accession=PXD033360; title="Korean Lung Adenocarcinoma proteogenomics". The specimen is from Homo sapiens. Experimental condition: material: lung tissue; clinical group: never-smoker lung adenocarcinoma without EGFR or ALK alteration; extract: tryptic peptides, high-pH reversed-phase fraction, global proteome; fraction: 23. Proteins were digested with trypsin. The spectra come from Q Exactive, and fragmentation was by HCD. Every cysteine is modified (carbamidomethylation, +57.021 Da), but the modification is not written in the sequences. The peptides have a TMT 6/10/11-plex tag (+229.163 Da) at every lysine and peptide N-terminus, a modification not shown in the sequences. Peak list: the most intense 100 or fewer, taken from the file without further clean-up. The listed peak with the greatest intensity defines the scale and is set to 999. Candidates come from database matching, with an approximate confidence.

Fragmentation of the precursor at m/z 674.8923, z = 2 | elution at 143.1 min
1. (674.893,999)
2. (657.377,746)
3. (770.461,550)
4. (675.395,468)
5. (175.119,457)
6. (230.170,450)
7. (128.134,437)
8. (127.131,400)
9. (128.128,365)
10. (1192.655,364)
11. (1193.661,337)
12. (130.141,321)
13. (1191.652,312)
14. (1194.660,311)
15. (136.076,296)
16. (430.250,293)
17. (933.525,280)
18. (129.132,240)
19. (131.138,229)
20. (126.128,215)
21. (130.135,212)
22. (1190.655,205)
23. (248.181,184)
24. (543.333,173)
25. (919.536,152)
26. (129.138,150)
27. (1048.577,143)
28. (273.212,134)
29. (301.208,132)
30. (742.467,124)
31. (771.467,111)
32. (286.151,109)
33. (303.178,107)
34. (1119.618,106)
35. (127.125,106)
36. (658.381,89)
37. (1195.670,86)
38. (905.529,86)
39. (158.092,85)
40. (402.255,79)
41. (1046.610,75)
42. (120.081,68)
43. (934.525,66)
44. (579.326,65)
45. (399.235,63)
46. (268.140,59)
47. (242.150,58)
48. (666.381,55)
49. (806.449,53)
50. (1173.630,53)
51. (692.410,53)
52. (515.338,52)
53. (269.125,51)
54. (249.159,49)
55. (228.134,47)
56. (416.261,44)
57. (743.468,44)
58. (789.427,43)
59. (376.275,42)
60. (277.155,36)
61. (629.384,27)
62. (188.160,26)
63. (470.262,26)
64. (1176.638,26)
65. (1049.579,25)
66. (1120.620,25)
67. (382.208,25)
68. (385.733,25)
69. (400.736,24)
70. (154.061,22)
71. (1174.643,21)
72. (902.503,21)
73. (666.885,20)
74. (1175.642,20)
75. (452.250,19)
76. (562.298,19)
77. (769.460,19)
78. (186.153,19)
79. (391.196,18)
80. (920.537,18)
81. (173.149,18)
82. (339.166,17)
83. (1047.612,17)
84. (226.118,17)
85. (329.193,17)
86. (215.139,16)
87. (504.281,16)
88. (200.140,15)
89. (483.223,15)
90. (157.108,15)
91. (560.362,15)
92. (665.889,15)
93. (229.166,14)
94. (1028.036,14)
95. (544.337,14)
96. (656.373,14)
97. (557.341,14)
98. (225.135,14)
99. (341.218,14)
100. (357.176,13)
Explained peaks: 175.119 [y(1) +R] | 303.178 [y(2) +Q] | 416.261 [y(3) +L] | 579.326 [y(4) +Y] | 692.410 [y(5) +L] | 806.449 [y(6) +N] | 919.536 [y(7) +I] | 1048.577 [y(8) +E] | 301.208 [b(1) +A] | 430.250 [b(2) +E] | 543.333 [b(3) +I] | 657.377 [b(4) +N] | 770.461 [b(5) +L] | 933.525 [b(6) +Y] | 1046.610 [b(7) +L] | 157.108 [y(1)-H2O] | 158.092 [y(1)-NH3] | 286.151 [y(2)-NH3] | 399.235 [y(3)-NH3] | 562.298 [y(4)-NH3] | 789.427 [y(6)-NH3] | 902.503 [y(7)-NH3] | 273.212 [a(1)] | 402.255 [a(2)] | 515.338 [a(3)] | 629.384 [a(4)] | 742.467 [a(5)] | 905.529 [a(6)] | 665.889 [precursor-H2O^2] | 666.381 [precursor-NH3^2] | 674.893 [precursor^2] | 200.140 [internal-IN-CO] | 228.134 [internal-IN] | 242.150 [internal-LQ] | 249.159 [internal-LY-CO] | 277.155 [internal-LY] | 339.166 [internal-EIN-H2O] | 341.218 [internal-INL] | 357.176 [internal-EIN] | 391.196 [internal-NLY] | 470.262 [internal-EINL] | 504.281 [internal-INLY] | 136.076 [Y immonium] | 230.170 [whole tag] | 126.128 [reporter] | 127.125 [reporter] | 127.131 [reporter] | 128.128 [reporter] | 128.134 [reporter] | 129.132 [reporter] | 129.138 [reporter] | 130.135 [reporter] | 130.141 [reporter] | 131.138 [reporter] | 544.337 [b(3)+i] | 658.381 [b(4)+i] | 666.885 [precursor-NH3^2+i] | 675.395 [precursor^2+i] | 743.468 [a(5)+i] | 771.467 [b(5)+i] | 920.537 [y(7)+i] | 934.525 [b(6)+i] | 1047.612 [b(7)+i] | 1049.579 [y(8)+i]
Sequence: AEINLYLQR (prob. 0.99)
Mods: only the fixed ones; Elemental formula: C58[13C]4H102N15[15N]O17; Monoisotopic mass: 1347.7713 Da; Precursor mass error: -1.0 ppm; Bonds covered: 8 of 8; Protein's organism: Homo sapiens; Order not shown by the fragments: none